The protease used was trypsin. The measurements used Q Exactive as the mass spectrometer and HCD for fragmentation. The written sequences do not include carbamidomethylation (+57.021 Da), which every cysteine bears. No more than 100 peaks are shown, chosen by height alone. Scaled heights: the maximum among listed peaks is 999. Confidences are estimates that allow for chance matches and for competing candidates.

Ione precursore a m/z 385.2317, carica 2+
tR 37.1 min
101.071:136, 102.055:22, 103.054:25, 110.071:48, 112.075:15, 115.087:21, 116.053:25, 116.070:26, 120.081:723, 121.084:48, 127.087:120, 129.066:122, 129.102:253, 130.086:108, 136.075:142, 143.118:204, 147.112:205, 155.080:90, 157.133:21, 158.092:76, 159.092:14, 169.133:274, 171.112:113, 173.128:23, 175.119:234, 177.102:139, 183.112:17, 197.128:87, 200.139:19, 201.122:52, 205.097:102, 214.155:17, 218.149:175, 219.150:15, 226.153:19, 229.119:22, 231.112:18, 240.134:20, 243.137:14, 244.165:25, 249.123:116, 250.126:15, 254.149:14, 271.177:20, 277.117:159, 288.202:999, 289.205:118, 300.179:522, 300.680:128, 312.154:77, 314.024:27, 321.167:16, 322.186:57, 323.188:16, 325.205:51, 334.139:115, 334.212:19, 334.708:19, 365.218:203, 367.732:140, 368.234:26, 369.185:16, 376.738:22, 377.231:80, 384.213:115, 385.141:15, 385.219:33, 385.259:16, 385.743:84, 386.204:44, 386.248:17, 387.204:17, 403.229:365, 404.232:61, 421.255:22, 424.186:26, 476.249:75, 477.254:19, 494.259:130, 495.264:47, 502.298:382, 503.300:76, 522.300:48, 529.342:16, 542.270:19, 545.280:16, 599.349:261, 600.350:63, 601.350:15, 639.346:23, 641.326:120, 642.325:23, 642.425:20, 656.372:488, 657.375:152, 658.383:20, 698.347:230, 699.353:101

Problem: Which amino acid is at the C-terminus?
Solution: Arginine, written R.

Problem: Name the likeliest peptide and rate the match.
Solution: LGPVDLR
How sure: 99%

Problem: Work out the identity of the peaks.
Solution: 127.087 (internal GP-CO) | 143.118 (a2) | 155.080 (internal GP) | 158.092 (y1-NH3) | 169.133 (internal PV-CO) | 171.112 (b2) | 175.119 (y1) | 197.128 (internal PV) | 201.122 (internal DL-CO) | 229.119 (internal DL) | 243.137 (y4-NH3++) | 254.149 (internal GPV) | 271.177 (y2-NH3) | 288.202 (y2) | 289.205 (y2 iso1) | 300.179 (y5++) | 300.680 (y5++ iso1) | 312.154 (internal PVD) | 385.219 (y3-H2O) | 403.229 (y3) | 404.232 (y3 iso1) | 502.298 (y4) | 503.300 (y4 iso1) | 599.349 (y5) | 600.350 (y5 iso1) | 601.350 (y5 iso2) | 639.346 (y6-NH3) | 656.372 (y6) | 657.375 (y6 iso1) | 658.383 (y6 iso2)

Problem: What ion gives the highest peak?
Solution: Assignment for m/z 288.202: y2, i.e. the last 2 residues (LR), charge 1+.

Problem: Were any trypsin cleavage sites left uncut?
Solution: None present.